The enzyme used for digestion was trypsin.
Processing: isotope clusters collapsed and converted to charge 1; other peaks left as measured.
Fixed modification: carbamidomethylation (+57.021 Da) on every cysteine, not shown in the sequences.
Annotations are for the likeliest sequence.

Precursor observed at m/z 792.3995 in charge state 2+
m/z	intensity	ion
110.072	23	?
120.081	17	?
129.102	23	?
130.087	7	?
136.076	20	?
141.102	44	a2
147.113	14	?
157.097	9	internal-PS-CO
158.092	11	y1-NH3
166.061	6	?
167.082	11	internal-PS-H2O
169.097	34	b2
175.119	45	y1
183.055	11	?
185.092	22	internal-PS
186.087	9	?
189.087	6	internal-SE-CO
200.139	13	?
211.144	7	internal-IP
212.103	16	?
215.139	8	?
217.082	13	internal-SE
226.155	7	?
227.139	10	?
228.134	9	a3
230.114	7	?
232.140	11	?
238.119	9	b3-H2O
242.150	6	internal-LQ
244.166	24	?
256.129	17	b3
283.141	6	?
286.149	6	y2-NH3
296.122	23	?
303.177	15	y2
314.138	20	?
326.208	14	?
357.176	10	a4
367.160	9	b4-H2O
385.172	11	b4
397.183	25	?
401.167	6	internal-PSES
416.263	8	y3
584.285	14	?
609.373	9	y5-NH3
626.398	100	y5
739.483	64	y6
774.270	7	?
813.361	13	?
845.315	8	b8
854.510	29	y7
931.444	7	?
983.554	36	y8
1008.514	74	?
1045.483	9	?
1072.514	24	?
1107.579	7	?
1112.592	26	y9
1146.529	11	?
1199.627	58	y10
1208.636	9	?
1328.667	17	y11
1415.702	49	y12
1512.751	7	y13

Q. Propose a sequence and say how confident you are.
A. APSESEEDIPLLQR [0.99]

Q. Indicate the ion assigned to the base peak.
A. The annotation at m/z 626.398 is y5, which stands for the last 5 residues (PLLQR), charge 1+.

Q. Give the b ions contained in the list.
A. b2, b3, b4 and b8.